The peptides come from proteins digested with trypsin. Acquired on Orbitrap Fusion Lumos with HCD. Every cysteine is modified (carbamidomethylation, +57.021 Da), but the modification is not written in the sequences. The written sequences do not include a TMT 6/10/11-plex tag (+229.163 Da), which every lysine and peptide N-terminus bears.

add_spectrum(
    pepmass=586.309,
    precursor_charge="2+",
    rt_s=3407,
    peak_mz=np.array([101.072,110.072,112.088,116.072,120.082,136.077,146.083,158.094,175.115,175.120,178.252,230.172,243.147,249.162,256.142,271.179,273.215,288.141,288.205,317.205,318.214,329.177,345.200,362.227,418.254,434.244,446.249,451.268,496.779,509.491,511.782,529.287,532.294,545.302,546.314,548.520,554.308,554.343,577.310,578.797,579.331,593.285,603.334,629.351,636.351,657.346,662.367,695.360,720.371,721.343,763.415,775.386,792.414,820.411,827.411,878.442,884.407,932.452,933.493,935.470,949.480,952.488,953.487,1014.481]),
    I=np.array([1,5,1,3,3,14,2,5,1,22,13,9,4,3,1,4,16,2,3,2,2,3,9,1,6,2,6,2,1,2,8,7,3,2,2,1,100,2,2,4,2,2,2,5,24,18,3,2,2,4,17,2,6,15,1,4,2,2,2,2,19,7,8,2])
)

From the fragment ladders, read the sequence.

Precursor (2+) at m/z 586.309: neutral mass 1170.603 Da.

y series read C-terminus first; origin at water plus a proton (19.018):
y1 175.120: +156.102 = R
y2 288.205: +113.085 = L/I
y3 451.268: +163.063 = Y
y4 579.331: +128.063 = Q
y6 827.411: +248.080 = possibly M(+15.99) + T (order not shown)
Intact peptide (MH+) less the final y ion: 344.20 = D with the terminal +229.16

b series, N-terminal residue first, counted from a proton (1.007):
b1 345.200: +344.193 = D with the terminal +229.16
b2 446.249: +101.049 = T
b3 593.285: +147.036 = M(+15.99)
b4 721.343: +128.058 = Q
b5 884.407: +163.064 = Y
From the end of the b ladder to the whole peptide (MH+, less water): 269.19 = possibly L/I + R (order not shown)

Matched peptide: DTM(ox)QYIR. Calculated mass: 1170.591 Da. The masses do not tell L from I, so that choice is not read from the ladders.

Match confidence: confident
Assigned peaks: 101.072 [imm. Q], 112.088 [imm. R-NH3], 136.077 [imm. Y], 158.094 [y1-NH3], 175.120 [y1], 230.172 [cleaved tag], 271.179 [y2-NH3], 288.205 [y2], 317.205 [a1], 345.200 [b1], 418.254 [a2], 434.244 [y3-NH3], 446.249 [b2], 451.268 [y3], 529.287 [b3-CH4SO], 554.308 [prec-CH4SO++], 579.331 [y4], 593.285 [b3], 657.346 [b4-CH4SO], 662.367 [y5-CH4SO], 721.343 [b4], 763.415 [y6-CH4SO], 820.411 [b5-CH4SO], 827.411 [y6], 884.407 [b5], 933.493 [b6-CH4SO]